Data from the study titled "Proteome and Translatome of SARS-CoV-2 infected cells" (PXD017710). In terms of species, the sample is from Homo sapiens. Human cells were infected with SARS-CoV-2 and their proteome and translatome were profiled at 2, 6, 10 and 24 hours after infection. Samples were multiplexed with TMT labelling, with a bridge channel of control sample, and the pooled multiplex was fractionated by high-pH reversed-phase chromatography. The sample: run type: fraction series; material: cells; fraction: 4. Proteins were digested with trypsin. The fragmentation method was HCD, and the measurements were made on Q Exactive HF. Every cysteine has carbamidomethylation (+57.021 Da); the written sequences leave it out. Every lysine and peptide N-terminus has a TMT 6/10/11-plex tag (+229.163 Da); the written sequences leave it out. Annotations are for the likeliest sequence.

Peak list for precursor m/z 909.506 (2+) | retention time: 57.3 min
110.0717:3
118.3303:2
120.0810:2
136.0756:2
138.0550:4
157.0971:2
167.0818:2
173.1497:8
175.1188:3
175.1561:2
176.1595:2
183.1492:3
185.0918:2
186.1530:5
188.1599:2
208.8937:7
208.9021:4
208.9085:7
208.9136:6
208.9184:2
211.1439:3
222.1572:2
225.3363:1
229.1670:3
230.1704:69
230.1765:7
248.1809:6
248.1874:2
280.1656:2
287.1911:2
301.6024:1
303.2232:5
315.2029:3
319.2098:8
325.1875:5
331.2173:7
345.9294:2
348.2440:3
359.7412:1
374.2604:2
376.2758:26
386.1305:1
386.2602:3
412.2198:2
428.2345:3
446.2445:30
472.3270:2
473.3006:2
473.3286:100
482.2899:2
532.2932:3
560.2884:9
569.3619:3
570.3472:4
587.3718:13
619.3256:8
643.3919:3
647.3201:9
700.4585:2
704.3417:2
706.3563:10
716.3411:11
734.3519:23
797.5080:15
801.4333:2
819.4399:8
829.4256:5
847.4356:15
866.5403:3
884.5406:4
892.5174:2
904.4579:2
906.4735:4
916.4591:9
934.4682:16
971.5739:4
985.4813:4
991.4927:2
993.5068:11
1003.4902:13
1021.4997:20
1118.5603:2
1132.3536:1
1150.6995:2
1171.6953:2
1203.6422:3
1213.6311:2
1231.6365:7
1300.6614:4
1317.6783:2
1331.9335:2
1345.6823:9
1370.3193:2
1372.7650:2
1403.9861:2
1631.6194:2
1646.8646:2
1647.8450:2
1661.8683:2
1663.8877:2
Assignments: y1 +K = 376.28 | y2 +P = 473.33 | y3 +N = 587.37 | y4 +L = 700.46 | y5 +P = 797.51 | y6 +S = 884.54 | y7 +S = 971.57 | y9 +SL = 1171.70 | y11 +NS = 1372.77 | b1 +T = 331.22 | b2 +D = 446.24 | b3 +N = 560.29 | b4 +S = 647.32 | b5 +S = 734.35 | b6 +L = 847.44 | b7 +S = 934.47 | b8 +S = 1021.50 | b9 +P = 1118.56 | b10 +L = 1231.64 | b11 +N = 1345.68 | y3-H2O = 569.36 | y3-NH3 = 570.35 | b2-H2O = 428.23 | b5-H2O = 716.34 | b6-H2O = 829.43 | b7-H2O = 916.46 | b8-H2O = 1003.49 | b10-H2O = 1213.63 | a1 = 303.22 | a3 = 532.29 | a4 = 619.33 | a5 = 706.36 | a6 = 819.44 | a7 = 906.47 | a8 = 993.51 | a10 = 1203.64 | a11 = 1317.68 | internal-SP-CO = 157.10 | internal-SP-H2O = 167.08 | internal-PL-CO = 183.15 | internal-SP = 185.09 | internal-PL = 211.14 | internal-PLN = 325.19 | internal-SPLN = 412.22 | tag ion = 230.17
Assignment: TDNSSLSSPLNPK
Confidence: confident, 99%
PTMs: only the fixed ones | Chemical formula: C72[13C]8H134N18[15N]2O27 | Intensity explained: 76% | Bonds covered: 12 of 12 | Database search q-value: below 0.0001 | Protein: Tyrosine-protein kinase BAZ1B (BAZ1B, Q9UIG0) | Protein positions: 323-335 | Species: Homo sapiens | Measured neutral mass: 1816.997 Da | Stretches of unproven order: none